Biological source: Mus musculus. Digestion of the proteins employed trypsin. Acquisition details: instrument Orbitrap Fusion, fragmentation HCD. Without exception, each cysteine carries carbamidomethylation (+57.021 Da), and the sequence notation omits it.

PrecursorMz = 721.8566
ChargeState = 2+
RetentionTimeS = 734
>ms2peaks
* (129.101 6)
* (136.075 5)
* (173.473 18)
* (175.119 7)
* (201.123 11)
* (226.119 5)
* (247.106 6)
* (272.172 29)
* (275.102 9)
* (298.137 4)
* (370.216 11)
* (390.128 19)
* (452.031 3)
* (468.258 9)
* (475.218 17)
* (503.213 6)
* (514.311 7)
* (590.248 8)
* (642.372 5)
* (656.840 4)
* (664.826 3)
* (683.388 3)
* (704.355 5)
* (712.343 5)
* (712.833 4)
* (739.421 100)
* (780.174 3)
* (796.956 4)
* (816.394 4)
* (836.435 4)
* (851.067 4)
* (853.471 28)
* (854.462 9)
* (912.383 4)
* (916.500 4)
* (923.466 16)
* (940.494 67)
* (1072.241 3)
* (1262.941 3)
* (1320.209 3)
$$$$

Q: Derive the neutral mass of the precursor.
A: With 1.00728 as the proton mass, (m/z − 1.00728) × 2 = 1441.699 Da.

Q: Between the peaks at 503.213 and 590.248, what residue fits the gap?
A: The two peaks differ by 87.035; this matches serine (S), residue mass 87.032.

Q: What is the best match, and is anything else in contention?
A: [-17.0265]-QYDISNPQK[+114.0429]PR
Estimated probability: 99%

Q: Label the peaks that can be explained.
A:
- 136.075: Y immonium
- 175.119: y1
- 201.123: internal-IS
- 226.119: internal-PQ
- 247.106: a2
- 272.172: y2
- 275.102: b2
- 370.216: y5 2+
- 390.128: b3
- 468.258: internal-PQK[+114.0429]
- 475.218: a4
- 503.213: b4
- 514.311: y3
- 590.248: b5
- 642.372: y4
- 739.421: y5
- 836.435: y6-NH3
- 853.471: y6
- 912.383: b8-NH3
- 923.466: y7-NH3
- 940.494: y7

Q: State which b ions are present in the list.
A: b2, b3, b4 and b5.

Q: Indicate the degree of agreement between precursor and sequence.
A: From the calculated m/z, 721.8548, an error of +2.5 ppm follows.

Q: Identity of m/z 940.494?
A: The peak at m/z 940.494 is assigned to y7, which represents the last 7 residues (SNPQKPR), charge 1+.

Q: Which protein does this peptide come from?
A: Selenium-binding protein 2 (Selenbp2, Q63836), residues 334 to 344 (shared; other genes: 1).